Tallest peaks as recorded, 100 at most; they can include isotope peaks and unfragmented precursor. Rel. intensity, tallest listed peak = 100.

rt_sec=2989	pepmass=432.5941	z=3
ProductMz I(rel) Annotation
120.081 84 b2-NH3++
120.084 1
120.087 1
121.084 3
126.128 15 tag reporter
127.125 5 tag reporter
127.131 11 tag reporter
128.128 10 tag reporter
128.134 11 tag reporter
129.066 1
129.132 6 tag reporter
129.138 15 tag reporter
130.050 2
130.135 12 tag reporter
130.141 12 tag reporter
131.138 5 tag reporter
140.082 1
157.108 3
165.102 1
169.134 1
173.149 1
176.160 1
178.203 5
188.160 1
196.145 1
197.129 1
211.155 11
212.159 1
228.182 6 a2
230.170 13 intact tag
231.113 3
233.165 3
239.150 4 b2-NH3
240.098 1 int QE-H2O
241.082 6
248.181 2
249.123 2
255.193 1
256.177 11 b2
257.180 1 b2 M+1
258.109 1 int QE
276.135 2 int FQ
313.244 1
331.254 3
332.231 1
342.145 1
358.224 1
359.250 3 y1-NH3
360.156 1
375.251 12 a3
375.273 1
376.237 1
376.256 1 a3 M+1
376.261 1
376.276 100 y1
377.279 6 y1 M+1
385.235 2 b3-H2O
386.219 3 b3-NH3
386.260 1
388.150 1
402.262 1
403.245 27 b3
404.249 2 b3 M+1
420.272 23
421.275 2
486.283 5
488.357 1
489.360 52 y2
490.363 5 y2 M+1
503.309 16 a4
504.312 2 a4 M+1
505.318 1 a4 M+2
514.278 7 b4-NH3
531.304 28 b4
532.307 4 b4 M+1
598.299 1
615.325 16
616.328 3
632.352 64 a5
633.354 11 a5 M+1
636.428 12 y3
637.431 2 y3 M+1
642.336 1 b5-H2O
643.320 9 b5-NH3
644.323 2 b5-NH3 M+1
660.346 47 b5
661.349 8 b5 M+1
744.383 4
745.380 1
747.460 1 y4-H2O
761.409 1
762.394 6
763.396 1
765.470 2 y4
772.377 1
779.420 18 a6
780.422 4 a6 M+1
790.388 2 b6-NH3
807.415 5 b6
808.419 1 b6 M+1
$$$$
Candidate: RVFQEFIK[+229.1629] [99%]
Modified residues: a TMT 6/10/11-plex tag on K8; Formula: C59[13C]4H99N14[15N]O14; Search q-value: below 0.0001; Source protein: Annexin A6 (Anxa6, P14824); Order taken from the database: R1-V2

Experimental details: Sampled organism(s): Mus musculus. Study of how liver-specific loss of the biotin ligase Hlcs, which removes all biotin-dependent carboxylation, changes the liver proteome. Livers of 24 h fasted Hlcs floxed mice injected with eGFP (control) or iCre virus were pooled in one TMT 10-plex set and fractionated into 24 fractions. Sample details: run type: fraction series; material: liver; genotype: Hlcs floxed; time: 24 h fasted; tmt mix: eGFP-injected control and iCre-injected Hlcs liver knockout; fraction: 3. The protease here was trypsin. These are HCD spectra acquired on Orbitrap Fusion Lumos.